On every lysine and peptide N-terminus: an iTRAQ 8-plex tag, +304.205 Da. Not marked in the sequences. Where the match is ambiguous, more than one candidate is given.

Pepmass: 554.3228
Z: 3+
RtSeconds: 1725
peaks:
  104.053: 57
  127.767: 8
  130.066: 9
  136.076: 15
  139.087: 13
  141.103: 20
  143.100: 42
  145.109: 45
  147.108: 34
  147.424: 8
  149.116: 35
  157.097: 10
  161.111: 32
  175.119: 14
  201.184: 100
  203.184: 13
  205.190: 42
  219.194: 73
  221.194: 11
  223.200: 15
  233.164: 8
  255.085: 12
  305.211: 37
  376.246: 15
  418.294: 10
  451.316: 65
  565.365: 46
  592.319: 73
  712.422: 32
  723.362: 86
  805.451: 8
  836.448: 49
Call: ASEMLLFNK
Est. probability: 99%
Modified residues: only the fixed ones
Formula: C61[13C]14H125N17[15N]2O20S
Share of listed intensity explained: 44%
Measured neutral mass: 1659.947 Da
Assignments: 723.362 = b4; 592.319 = b3; 451.316 = y1; 104.053 = immonium M; 836.448 = b5; 565.365 = y2; 305.211 = whole tag; 712.422 = y3; 376.246 = b1

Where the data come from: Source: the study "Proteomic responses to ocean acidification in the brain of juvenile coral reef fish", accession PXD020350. Source species: Acanthochromis polyacanthus. The sample: material: whole brain; time: juvenile, 5 weeks old; extract: protein, tryptic peptides, SCX fractionated; mixed channels: control and elevated CO2 (short-term, long-term, inter-generational) for sensitive and tolerant parental phenotypes. The protein sample was treated with trypsin for digestion. Measurements were performed with Q Exactive HF as the instrument.